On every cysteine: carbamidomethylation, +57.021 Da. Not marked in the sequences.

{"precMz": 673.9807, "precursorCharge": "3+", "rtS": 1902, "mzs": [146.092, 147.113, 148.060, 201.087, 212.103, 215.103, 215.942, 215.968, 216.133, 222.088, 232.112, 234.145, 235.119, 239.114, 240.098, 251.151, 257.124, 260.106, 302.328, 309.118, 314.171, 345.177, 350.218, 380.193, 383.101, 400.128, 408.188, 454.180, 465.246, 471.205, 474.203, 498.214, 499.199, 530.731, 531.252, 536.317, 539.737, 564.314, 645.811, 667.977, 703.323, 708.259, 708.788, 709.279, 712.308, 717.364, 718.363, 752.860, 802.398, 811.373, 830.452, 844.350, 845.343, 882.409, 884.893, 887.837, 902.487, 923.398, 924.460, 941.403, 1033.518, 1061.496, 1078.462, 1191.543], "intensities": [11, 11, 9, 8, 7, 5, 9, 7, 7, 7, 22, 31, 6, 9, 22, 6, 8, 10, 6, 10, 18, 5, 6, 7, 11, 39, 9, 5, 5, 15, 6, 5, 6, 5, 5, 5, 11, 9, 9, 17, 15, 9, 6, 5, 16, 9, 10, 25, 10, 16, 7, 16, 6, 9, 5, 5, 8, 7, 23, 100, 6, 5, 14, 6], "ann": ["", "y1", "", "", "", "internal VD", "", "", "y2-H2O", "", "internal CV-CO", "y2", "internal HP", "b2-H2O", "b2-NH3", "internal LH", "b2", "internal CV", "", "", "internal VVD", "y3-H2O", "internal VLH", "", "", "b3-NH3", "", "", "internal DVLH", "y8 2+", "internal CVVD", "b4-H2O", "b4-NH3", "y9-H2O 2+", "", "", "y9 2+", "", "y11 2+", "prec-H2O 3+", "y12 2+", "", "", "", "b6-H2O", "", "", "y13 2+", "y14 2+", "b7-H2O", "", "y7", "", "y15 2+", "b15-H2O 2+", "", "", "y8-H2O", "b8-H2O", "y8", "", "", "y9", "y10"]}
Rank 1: QQCVVDVLHPGCTYESK - confident
Error: +0.6 ppm | Share of listed intensity explained: 73% | Cleavages seen: 11 of 16 | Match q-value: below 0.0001 | Protein match: SSU ribosomal protein S24E (QR46_3194, A0A132NRV1) | Precursor neutral mass: 2018.920 Da | Order taken from the database: G11-E15

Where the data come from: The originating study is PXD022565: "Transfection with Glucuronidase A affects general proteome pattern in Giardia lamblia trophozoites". Sample origin: Giardia duodenalis assemblage B. Protease for the digest: trypsin. Spectra from Q Exactive HF, fragmentation method HCD.